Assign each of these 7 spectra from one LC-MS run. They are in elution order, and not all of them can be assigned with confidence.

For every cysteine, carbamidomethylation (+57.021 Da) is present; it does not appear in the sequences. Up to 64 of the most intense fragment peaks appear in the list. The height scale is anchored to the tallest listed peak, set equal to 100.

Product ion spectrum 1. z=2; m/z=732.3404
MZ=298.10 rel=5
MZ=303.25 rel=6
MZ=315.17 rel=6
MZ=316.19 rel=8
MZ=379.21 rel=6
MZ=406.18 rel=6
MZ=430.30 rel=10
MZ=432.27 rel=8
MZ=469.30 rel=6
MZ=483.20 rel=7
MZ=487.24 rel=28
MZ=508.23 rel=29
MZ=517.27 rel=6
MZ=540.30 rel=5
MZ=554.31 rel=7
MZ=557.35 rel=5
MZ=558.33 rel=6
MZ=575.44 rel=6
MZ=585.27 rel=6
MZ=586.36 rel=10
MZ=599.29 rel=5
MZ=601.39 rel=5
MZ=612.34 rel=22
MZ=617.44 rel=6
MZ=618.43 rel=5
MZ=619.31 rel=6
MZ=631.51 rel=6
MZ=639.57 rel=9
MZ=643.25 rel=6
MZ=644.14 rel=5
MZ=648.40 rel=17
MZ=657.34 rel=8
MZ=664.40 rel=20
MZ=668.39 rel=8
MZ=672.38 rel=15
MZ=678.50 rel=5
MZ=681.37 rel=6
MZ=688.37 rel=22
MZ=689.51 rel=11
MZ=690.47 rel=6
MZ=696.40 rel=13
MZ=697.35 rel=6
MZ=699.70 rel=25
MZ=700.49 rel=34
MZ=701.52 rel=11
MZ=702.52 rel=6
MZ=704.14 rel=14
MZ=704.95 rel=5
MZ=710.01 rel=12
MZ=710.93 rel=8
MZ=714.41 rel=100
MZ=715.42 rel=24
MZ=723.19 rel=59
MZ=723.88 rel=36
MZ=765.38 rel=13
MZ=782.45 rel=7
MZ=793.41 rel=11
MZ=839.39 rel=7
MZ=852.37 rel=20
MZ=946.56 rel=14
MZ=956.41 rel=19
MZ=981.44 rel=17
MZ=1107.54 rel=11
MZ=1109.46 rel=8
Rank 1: (+26)-AAWQESTGVEM(ox)GR
Confidence: 0.85
Not ruled out: none
Intensity explained: 30%
Measured neutral mass: 1462.666 Da
Residues the ladder does not order: A1-A2, G8-V9, M11-R13
Ion assignments: y3 (379.21) | b4 (483.20) | y4 (508.23) | b5 (612.34) | y11(2+) (648.40) | y6 (664.40) | b6-H2O (681.37) | precursor-H2O(2+) (723.19) | y7 (765.38) | b7-H2O (782.45) | b8-H2O (839.39) | y8 (852.37) | b9 (956.41) | y9 (981.44) | y10 (1109.46)

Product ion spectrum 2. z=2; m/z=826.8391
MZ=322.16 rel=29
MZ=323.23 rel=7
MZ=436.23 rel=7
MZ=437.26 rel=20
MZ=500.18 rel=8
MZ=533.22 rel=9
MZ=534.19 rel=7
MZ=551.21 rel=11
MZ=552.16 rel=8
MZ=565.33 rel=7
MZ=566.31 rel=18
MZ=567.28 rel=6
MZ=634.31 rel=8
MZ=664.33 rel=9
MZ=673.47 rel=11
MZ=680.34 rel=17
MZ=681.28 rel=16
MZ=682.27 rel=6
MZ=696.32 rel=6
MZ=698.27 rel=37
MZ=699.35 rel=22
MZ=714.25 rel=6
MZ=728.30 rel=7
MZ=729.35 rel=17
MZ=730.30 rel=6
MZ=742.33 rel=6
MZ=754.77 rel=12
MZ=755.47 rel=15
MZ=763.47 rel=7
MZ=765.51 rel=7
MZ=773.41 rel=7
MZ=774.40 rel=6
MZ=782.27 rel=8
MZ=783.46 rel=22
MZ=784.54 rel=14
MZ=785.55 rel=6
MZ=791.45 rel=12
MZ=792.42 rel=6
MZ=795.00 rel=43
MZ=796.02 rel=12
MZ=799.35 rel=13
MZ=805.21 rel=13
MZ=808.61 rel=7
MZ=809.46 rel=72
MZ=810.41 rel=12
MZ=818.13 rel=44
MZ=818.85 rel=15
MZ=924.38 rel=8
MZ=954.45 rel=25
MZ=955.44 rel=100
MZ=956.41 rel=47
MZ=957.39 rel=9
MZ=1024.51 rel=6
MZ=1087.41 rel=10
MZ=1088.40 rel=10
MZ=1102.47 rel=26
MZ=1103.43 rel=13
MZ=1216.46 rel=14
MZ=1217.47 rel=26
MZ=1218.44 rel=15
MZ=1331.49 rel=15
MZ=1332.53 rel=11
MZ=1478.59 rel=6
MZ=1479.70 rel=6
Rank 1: SGYQDM(ox)PEYEN(deam)FR
Confidence: 0.99
Not ruled out: none
Intensity explained: 59%
Measured neutral mass: 1651.664 Da
Residues the ladder does not order: P7-E8
Ion assignments: y2 (322.16) | b4 (436.23) | y3 (437.26) | b5-H2O (533.22) | b5 (551.21) | y4 (566.31) | y4 iso1 (567.28) | y10-H2O(2+) (664.33) | y10(2+) (673.47) | b6-H2O (680.34) | b6 (698.27) | b6 iso1 (699.35) | y5 (729.35) | y5 iso1 (730.30) | y11(2+) (754.77) | y12(2+) (783.46) | precursor-H2O(2+) (818.13) | b8 (924.38) | y7 (955.44) | y7 iso1 (956.41) | b9 (1087.41) | y8 (1102.47) | y8 iso1 (1103.43) | b10 (1216.46) | y9 (1217.47) | y9 iso1 (1218.44) | b11 (1331.49) | b11 iso1 (1332.53) | b12 (1478.59) | b12 iso1 (1479.70)

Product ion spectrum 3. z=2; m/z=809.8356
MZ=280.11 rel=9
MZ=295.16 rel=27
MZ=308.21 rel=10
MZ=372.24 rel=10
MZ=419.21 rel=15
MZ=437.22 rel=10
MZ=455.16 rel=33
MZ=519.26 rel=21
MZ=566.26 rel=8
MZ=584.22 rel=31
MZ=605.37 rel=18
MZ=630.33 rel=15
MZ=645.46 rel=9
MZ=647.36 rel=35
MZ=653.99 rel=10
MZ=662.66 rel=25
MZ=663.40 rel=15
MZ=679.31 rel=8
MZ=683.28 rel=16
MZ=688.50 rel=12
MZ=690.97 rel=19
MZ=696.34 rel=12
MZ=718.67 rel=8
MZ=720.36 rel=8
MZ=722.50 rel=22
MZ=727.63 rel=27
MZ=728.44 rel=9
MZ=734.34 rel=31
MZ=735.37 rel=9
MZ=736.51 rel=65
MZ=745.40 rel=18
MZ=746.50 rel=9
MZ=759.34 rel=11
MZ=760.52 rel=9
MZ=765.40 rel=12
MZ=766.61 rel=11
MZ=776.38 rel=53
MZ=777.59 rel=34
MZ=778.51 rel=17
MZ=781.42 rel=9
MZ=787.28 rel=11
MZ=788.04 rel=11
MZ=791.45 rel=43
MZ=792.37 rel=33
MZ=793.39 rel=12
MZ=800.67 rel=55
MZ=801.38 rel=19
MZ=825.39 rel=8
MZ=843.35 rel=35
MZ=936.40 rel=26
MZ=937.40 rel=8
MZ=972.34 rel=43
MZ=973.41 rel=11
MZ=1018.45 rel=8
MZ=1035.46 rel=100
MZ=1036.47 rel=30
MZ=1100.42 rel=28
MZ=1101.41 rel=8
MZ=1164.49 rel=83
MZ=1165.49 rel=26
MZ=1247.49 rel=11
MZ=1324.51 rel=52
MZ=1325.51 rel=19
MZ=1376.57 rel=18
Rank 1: NKEFQECVECFE
Confidence: 0.99
Not ruled out: none
Intensity explained: 61%
Measured neutral mass: 1617.657 Da
Residues the ladder does not order: N1-K2
Ion assignments: y2 (295.16) | b3 (372.24) | y3 (455.16) | b4 (519.26) | y4 (584.22) | b5-NH3 (630.33) | b5 (647.36) | y5 (683.28) | b11(2+) (736.51) | b6-NH3 (759.34) | b6 (776.38) | precursor-H2O(2+) (800.67) | y6 (843.35) | b7 (936.40) | b7 iso1 (937.40) | y7 (972.34) | y7 iso1 (973.41) | b8-NH3 (1018.45) | b8 (1035.46) | b8 iso1 (1036.47) | y8 (1100.42) | y8 iso1 (1101.41) | b9 (1164.49) | b9 iso1 (1165.49) | y9 (1247.49) | b10 (1324.51) | b10 iso1 (1325.51) | y10 (1376.57)

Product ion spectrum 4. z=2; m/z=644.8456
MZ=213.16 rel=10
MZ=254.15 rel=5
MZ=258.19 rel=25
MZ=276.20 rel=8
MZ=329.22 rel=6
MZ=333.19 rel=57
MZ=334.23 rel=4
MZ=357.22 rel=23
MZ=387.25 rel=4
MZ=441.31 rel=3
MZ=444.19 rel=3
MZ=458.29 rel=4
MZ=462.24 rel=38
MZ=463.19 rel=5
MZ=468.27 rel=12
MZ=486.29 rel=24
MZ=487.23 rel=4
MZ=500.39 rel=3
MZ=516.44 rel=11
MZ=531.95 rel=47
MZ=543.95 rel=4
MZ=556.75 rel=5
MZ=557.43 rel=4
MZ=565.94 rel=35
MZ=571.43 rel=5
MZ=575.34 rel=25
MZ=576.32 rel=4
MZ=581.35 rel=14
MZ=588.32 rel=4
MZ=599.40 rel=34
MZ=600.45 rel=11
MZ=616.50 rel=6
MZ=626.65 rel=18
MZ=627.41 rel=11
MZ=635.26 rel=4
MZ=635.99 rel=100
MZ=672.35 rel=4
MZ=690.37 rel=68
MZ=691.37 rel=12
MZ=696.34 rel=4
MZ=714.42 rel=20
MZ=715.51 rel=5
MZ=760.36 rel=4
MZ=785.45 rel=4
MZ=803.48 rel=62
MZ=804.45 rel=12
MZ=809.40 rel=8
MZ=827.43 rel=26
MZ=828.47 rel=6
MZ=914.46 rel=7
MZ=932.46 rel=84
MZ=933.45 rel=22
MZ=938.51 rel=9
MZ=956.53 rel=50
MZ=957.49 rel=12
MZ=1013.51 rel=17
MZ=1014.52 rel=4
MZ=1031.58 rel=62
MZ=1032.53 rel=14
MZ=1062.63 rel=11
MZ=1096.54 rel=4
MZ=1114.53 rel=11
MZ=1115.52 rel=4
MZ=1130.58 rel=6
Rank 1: SAVVELDLEGTR
Confidence: 0.99
Not ruled out: none
Intensity explained: 87%
Measured neutral mass: 1287.677 Da
Residues the ladder does not order: S1-A2
Ion assignments: b3 (258.19) | y2 (276.20) | a4 (329.22) | y3 (333.19) | b4 (357.22) | y4-H2O (444.19) | a5 (458.29) | y4 (462.24) | y4 iso1 (463.19) | b5-H2O (468.27) | b5 (486.29) | b5 iso1 (487.23) | y9(2+) (516.44) | y10(2+) (565.94) | a6 (571.43) | y5 (575.34) | y5 iso1 (576.32) | b6-H2O (581.35) | b6 (599.40) | b6 iso1 (600.45) | precursor-H2O(2+) (635.99) | y6-H2O (672.35) | y6 (690.37) | y6 iso1 (691.37) | b7-H2O (696.34) | b7 (714.42) | b7 iso1 (715.51) | y7-H2O (785.45) | y7 (803.48) | y7 iso1 (804.45) | b8-H2O (809.40) | b8 (827.43) | b8 iso1 (828.47) | y8-H2O (914.46) | y8 (932.46) | y8 iso1 (933.45) | b9-H2O (938.51) | b9 (956.53) | b9 iso1 (957.49) | b10 (1013.51) | y9 (1031.58) | y9 iso1 (1032.53) | b11-H2O (1096.54) | b11 (1114.53) | b11 iso1 (1115.52) | y10 (1130.58)

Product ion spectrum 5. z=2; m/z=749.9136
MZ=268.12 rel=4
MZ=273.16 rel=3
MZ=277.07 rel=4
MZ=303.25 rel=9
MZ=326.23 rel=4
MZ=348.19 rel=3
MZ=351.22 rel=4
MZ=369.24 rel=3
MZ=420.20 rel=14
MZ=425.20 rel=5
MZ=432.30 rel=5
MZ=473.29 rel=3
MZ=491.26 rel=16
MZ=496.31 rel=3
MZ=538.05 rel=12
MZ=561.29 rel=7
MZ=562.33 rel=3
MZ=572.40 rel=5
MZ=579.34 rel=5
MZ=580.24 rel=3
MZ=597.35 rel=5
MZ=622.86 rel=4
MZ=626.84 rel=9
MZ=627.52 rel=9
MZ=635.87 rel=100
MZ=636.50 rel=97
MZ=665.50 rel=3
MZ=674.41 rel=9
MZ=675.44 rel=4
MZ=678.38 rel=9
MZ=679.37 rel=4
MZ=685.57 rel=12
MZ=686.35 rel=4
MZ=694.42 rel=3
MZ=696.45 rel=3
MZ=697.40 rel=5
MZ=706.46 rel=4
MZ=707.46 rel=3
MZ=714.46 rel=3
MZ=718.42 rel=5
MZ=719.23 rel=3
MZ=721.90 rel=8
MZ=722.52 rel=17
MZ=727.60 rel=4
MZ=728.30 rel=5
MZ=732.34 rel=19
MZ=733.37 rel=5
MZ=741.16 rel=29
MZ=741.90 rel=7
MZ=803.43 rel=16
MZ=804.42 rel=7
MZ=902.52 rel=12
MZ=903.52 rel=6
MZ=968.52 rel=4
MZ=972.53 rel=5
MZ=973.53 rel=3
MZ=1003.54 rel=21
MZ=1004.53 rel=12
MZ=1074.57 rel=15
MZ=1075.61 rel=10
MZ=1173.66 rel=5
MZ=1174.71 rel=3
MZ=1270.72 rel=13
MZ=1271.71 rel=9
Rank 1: (ac)-SVPVATVELEEKR
Confidence: 0.85
Not ruled out: none
Intensity explained: 56%
Measured neutral mass: 1497.813 Da
Residues the ladder does not order: K12-R13
Ion assignments: y2 (303.25) | b3 (326.23) | b4 (425.20) | y3 (432.30) | b5 (496.31) | y9(2+) (538.05) | y4 (561.29) | y4 iso1 (562.33) | b6-H2O (579.34) | b6 (597.35) | y11-H2O(2+) (626.84) | y11(2+) (635.87) | y5 (674.41) | y5 iso1 (675.44) | b7-H2O (678.38) | b7-H2O iso1 (679.37) | y12(2+) (685.57) | b7 (696.45) | precursor-H2O(2+) (741.16) | y6 (803.43) | y6 iso1 (804.42) | y7 (902.52) | y7 iso1 (903.52) | y8 (1003.54) | y8 iso1 (1004.53) | y9 (1074.57) | y9 iso1 (1075.61) | y10 (1173.66) | y10 iso1 (1174.71) | y11 (1270.72) | y11 iso1 (1271.71)

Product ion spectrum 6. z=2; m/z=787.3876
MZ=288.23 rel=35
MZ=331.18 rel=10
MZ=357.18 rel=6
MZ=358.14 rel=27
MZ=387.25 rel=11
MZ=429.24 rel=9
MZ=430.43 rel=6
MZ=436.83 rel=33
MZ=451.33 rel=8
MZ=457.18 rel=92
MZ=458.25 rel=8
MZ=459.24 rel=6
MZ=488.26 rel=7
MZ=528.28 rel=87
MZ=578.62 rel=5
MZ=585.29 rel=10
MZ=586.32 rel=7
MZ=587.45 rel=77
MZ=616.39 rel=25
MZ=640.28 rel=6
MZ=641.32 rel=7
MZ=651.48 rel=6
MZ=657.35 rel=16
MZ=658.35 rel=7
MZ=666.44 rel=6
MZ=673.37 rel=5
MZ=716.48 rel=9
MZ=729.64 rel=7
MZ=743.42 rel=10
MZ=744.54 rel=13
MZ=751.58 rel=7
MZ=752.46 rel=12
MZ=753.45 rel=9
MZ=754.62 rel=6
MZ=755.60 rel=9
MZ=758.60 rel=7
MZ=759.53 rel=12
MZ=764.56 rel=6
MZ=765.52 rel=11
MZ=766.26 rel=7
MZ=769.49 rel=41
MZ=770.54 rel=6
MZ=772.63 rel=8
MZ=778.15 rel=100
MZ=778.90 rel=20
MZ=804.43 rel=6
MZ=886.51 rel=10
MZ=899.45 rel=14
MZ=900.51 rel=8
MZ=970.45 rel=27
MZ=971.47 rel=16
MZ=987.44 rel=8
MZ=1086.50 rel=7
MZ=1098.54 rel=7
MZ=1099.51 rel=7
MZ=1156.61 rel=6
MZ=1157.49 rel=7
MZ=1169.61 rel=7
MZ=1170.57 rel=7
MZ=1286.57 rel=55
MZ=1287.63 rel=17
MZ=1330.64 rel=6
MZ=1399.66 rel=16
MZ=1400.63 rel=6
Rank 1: no peptide assigned
Measured neutral mass: 1572.761 Da

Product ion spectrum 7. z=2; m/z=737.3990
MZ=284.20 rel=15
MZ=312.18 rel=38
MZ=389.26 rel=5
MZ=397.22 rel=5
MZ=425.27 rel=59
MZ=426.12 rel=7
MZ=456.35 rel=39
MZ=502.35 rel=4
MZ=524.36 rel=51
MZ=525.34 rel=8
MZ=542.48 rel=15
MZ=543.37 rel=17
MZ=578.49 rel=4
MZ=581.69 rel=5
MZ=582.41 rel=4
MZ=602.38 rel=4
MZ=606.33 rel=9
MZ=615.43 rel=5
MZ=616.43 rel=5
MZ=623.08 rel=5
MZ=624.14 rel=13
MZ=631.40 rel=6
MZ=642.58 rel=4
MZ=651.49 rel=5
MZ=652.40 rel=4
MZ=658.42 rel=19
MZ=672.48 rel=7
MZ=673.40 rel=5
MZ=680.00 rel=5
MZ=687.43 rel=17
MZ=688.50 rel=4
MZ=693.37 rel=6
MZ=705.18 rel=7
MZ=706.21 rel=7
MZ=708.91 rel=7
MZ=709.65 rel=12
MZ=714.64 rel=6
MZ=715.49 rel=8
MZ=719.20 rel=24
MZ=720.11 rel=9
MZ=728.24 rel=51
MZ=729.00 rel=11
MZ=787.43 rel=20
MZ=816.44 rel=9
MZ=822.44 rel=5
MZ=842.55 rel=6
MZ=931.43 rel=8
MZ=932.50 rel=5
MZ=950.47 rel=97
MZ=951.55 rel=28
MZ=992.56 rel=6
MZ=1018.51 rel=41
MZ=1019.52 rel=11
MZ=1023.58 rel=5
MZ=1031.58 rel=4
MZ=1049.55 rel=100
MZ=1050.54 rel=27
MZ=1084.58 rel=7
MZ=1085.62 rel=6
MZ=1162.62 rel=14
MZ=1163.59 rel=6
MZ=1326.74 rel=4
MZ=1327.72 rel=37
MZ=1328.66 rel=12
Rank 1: unidentified
Measured neutral mass: 1472.783 Da

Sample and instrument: Experimental condition: run type: standard; material: synthetic tryptic peptide pool. The instrument in this experiment was Orbitrap Fusion ETD; ions were fragmented by CID. Fragments were measured at unit resolution, so match them within 0.5 m/z. No biological sample was used; the peptides were synthesised.